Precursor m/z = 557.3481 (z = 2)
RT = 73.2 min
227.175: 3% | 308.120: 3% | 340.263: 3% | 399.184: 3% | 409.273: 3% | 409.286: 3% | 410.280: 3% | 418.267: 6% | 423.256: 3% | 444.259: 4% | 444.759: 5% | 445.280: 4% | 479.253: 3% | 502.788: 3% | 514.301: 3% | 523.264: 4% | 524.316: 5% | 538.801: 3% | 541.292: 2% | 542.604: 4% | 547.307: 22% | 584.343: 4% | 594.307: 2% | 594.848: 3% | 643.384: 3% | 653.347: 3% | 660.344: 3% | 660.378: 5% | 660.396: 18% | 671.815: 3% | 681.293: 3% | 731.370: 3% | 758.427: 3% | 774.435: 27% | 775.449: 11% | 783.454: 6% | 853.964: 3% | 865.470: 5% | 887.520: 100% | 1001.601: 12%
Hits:
1. LILNIESLAK (0.99)
Monoisotopic mass: 1112.6805 Da | Cleavages seen: 6 of 9 | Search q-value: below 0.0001 | Neutral mass: 1112.682 Da
Fragment assignments:
227.175: 3% b2 | 308.120: 3% ? | 340.263: 3% b3 | 399.184: 3% ? | 409.273: 3% ? | 409.286: 3% ? | 410.280: 3% ? | 418.267: 6% y4 | 423.256: 3% ? | 444.259: 4% y8^2 | 444.759: 5% ? | 445.280: 4% ? | 479.253: 3% ? | 502.788: 3% ? | 514.301: 3% ? | 523.264: 4% ? | 524.316: 5% ? | 538.801: 3% ? | 541.292: 2% ? | 542.604: 4% ? | 547.307: 22% y5 | 584.343: 4% ? | 594.307: 2% ? | 594.848: 3% ? | 643.384: 3% ? | 653.347: 3% ? | 660.344: 3% ? | 660.378: 5% ? | 660.396: 18% y6 | 671.815: 3% ? | 681.293: 3% ? | 731.370: 3% ? | 758.427: 3% ? | 774.435: 27% y7 | 775.449: 11% ? | 783.454: 6% b7 | 853.964: 3% ? | 865.470: 5% ? | 887.520: 100% y8 | 1001.601: 12% ?

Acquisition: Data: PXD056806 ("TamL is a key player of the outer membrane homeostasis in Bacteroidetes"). The sample material stems from Flavobacterium johnsoniae. Sample conditions: medium: CYE medium. enzyme=trypsin. Instrument for these spectra: timsTOF Pro.